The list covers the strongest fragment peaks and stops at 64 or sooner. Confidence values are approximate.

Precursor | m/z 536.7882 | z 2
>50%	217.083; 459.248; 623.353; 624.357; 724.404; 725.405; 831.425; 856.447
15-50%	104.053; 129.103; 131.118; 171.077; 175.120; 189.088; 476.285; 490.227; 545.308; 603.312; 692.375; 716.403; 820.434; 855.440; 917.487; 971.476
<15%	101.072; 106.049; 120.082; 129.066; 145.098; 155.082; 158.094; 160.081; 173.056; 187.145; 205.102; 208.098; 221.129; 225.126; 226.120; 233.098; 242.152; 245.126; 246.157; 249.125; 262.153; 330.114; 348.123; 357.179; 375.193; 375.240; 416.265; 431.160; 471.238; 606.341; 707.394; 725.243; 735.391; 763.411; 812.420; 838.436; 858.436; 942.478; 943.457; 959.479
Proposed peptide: LQDLLN(+0.98)EAR
Probability correct: 0.98
PTMs: deamidation on N6 | Molecular formula: C45H77N13O17 | Calculated monoisotopic mass: 1071.5560 Da | Intensity explained: 15% | Order not shown by the fragments: N6-E7
Assigned peaks: 101.072 -> imm(Q), 158.094 -> y1-17, 175.120 -> y1, 225.126 -> b2-17, 242.152 -> b2, 246.157 -> y2, 357.179 -> b3, 471.238 -> y8-18^2, 490.227 -> y4, 603.312 -> y5, 716.403 -> y6, 831.425 -> y7, 959.479 -> y8

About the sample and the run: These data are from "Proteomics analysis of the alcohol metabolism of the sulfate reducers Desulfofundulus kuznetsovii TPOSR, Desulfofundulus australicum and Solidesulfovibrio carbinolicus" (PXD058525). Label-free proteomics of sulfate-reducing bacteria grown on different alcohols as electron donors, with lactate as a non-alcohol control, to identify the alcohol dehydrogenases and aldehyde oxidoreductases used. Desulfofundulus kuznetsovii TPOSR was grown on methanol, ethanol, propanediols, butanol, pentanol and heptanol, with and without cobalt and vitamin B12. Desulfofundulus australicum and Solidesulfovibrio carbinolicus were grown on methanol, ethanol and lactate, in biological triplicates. The sample: material: cells; genotype: wild type; treatment: electron donor: methanol; dose: 20 mM; medium: sulfate basal medium with cobalt and vitamin B12; time: mid-exponential phase. Cleaved with trypsin. Acquisition: HCD on Orbitrap Exploris 480.